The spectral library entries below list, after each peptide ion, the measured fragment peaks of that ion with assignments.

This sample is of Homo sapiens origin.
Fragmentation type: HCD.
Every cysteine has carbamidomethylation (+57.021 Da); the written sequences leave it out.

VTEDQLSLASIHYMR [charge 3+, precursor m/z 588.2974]
119.08 28
128.11 26
129.10 15
136.08 14 immonium Y
147.11 19
158.09 20 y1-NH3+
173.13 50 a2+
175.12 23 y1+
183.11 15 b2-H2O+
201.12 38 b2+
203.10 20 internal-TE-CO
227.07 15
230.11 38
231.10 15 internal-TE
244.09 36 internal-DQ
272.17 30
355.13 30 internal-EDQ-H2O
373.14 16 internal-EDQ
469.22 22 y3+
519.30 19
539.28 31 y9++
595.82 24 y10++
606.28 51 y4+
632.38 21
651.34 24 y11-NH3++
717.36 29 y12++
719.36 22 y5+
772.89 20 y13-H2O++
781.89 14 y13++
806.40 58 y6+
815.92 19
816.50 19
832.41 20 y14++
875.40 16
877.43 81 y7+
945.55 59
988.48 19
990.51 43 y8+
1077.55 100 y9+
1190.64 21 y10+
Assignment confidence: 99%